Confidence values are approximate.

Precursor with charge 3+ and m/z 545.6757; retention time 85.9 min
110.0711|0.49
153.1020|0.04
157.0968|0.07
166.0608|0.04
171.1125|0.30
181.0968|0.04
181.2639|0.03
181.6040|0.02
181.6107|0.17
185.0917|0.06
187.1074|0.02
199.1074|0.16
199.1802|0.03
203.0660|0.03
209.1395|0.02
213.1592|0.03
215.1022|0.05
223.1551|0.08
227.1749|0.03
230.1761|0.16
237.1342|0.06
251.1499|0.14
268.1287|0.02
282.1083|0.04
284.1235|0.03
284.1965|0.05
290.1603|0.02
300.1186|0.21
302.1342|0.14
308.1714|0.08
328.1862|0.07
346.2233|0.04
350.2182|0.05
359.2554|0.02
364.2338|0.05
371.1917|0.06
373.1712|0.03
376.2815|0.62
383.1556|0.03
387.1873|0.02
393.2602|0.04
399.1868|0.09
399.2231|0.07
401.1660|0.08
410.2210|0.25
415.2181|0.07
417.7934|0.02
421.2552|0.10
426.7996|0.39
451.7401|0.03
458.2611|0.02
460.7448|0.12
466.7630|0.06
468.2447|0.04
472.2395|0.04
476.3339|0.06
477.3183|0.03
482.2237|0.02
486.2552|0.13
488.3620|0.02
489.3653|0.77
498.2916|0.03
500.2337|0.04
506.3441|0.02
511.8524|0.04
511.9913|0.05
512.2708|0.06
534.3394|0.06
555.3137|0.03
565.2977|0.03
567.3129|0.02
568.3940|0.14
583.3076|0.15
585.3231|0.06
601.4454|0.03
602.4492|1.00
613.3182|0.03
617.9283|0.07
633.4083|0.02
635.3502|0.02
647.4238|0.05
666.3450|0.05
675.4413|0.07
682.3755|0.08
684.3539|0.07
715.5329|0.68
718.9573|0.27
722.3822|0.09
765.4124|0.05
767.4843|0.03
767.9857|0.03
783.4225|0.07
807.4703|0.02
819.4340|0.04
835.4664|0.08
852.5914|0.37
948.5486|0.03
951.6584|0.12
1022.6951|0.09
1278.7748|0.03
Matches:
1) TPSDVLAVHLLLK(tmt)	0.99
Modified residues: a TMT 6/10/11-plex tag on K13; Theoretical neutral mass: 1633.9970 Da; Share of listed intensity explained: 82%; From protein: Phosphoenolpyruvate carboxylase (ppc, Q8X743); Position in protein: 479-491; Organism: Escherichia coli; Observed mass: 1634.005 Da; Order not fixed by the main ion series: none
Fragment assignments:
m/z 110.0711: imm(H)
m/z 157.0968: PS-CO internal
m/z 171.1125: a2
m/z 181.0968: b2-H2O
m/z 185.0917: PS internal
m/z 187.1074: DV-CO internal
m/z 199.1074: b2
m/z 199.1802: LL-CO internal
m/z 203.0660: SD internal
m/z 209.1395: VH-CO internal
m/z 213.1592: VL internal
m/z 215.1022: DV internal
m/z 223.1551: HL-CO internal
m/z 227.1749: LL internal
m/z 237.1342: VH internal
m/z 251.1499: HL internal
m/z 268.1287: b3-H2O
m/z 282.1083: PSD-H2O internal
m/z 284.1235: SDV-H2O internal
m/z 284.1965: VLA internal
m/z 300.1186: PSD internal
m/z 302.1342: SDV internal
m/z 308.1714: AVH internal
m/z 328.1862: DVL internal
m/z 350.2182: VHL internal
m/z 359.2554: y1-NH3
m/z 364.2338: HLL internal
m/z 373.1712: a4
m/z 376.2815: y1
m/z 383.1556: b4-H2O
m/z 399.1868: PSDV internal
m/z 399.2231: DVLA internal
m/z 401.1660: b4
m/z 415.2181: SDVL internal
m/z 421.2552: LAVH internal
m/z 426.7996: y5++
m/z 451.7401: b9-H2O++
m/z 460.7448: b9++
m/z 472.2395: a5
m/z 476.3339: y6++
m/z 477.3183: HLLL internal
m/z 482.2237: b5-H2O
m/z 489.3653: y2
m/z 500.2337: b5
m/z 511.8524: y7++
m/z 511.9913: y12+++
m/z 512.2708: PSDVL internal
m/z 568.3940: y8++
m/z 583.3076: PSDVLA internal
m/z 585.3231: a6
m/z 602.4492: y3
m/z 613.3182: b6
m/z 617.9283: y9++
m/z 666.3450: b7-H2O
m/z 675.4413: y10++
m/z 684.3539: b7
m/z 715.5329: y4
m/z 718.9573: y11++
m/z 765.4124: b8-H2O
m/z 767.4843: y12++
m/z 767.9857: y12++ 13C
m/z 783.4225: b8
m/z 852.5914: y5
m/z 951.6584: y6
m/z 1022.6951: y7

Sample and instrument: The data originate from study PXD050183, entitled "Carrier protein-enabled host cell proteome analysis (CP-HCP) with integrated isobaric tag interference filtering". Derived from Escherichia coli. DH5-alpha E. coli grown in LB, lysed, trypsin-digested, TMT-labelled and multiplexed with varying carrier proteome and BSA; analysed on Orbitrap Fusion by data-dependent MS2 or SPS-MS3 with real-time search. The digest was prepared with trypsin. How were the spectra acquired? On Orbitrap Fusion, using HCD.